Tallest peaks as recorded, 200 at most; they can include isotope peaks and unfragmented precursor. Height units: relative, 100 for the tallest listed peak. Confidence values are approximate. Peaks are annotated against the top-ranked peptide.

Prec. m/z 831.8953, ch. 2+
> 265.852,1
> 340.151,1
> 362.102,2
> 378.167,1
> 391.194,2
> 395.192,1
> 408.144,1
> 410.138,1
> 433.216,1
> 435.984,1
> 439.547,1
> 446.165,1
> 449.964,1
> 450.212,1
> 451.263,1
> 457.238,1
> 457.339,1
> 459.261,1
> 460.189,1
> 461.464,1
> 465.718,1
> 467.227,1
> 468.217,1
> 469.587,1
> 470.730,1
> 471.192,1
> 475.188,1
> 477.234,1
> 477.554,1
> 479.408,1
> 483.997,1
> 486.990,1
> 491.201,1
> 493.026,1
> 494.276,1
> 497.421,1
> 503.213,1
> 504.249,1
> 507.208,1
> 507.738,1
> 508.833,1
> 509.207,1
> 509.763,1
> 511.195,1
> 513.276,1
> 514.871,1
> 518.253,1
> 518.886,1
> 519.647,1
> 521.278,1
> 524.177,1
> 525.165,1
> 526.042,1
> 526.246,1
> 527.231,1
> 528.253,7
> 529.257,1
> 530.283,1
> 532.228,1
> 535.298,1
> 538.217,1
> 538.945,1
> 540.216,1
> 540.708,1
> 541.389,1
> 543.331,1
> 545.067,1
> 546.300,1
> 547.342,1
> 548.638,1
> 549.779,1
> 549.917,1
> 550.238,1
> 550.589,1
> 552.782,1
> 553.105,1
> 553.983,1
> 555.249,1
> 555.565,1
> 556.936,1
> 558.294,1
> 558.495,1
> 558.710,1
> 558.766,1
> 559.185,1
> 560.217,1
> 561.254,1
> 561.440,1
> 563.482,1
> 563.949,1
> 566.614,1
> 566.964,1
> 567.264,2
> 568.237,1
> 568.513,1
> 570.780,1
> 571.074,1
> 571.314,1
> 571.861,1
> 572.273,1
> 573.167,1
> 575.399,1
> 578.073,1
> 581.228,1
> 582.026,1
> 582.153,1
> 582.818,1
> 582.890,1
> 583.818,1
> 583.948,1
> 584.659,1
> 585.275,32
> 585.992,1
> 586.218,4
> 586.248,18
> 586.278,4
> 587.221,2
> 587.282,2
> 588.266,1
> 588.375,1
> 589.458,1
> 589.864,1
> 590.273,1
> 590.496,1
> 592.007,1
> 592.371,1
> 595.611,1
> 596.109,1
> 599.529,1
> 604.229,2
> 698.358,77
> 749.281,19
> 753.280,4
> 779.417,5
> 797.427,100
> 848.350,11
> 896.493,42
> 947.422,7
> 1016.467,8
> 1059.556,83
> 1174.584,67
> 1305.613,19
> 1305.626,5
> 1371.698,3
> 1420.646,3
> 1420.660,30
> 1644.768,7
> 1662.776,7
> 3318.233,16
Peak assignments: 340.151 b3-H2O | 362.102 int(DMD) | 378.167 int(DYV) | 391.194 y3 | 410.138 int(MDY) | 471.192 b4-H2O | 475.188 int(IDMD) | 477.234 int(DYVV) | 509.207 int(MDYV) | 521.278 y9-H2O++ | 525.165 int(DMDY) | 528.253 y4 | 529.257 y4 iso1 | 530.283 y9++ | 567.264 y5-H2O | 585.275 y5 | 586.218 b5-H2O | 587.221 b5-H2O iso1 | 604.229 b5 | 698.358 y6 | 749.281 b6-H2O | 779.417 y7-H2O | 797.427 y7 | 848.350 b7-H2O | 896.493 y8 | 947.422 b8-H2O | 1059.556 y9 | 1174.584 y10 | 1305.626 y11 | 1420.646 y12 | 1662.776 parent
Call: EIDMDYVVIGHSER
Confidence: 99%
Runners-up: n/a
Chemical formula: C71H111N19O25S
Theoretical neutral mass: 1661.7719 Da
Matched intensity: 75%
Backbone bonds with an ion: 10 of 13
Protein: Triosephosphate isomerase (tpi, Q181T6)
Location: 84-97
Organism: Clostridioides difficile
Observed mass: 1661.776 Da

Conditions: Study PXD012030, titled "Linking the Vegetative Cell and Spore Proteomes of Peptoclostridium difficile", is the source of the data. Origin (species): Clostridioides difficile 630. The study compares the proteomes of Peptoclostridium difficile vegetative cells and spores. 15N-labelled vegetative cells are mixed with unlabelled spores for relative quantification of proteins shared or specific to each cell form. Bead-beating lysis, reduction/alkylation, Lys-C/trypsin digestion, C18 desalting, ZIC-HILIC fractionation into 10 fractions; nanoLC C18 (120 min gradient) on Apex Ultra 7 T FT-ICR, data-dependent MS/MS; 15N metabolic labelling of vegetative cells. Sample details: strain: 630; method: 15N metabolic labelling; ZIC-HILIC fractionation; nanoLC FT-ICR MS/MS. The protease used was trypsin.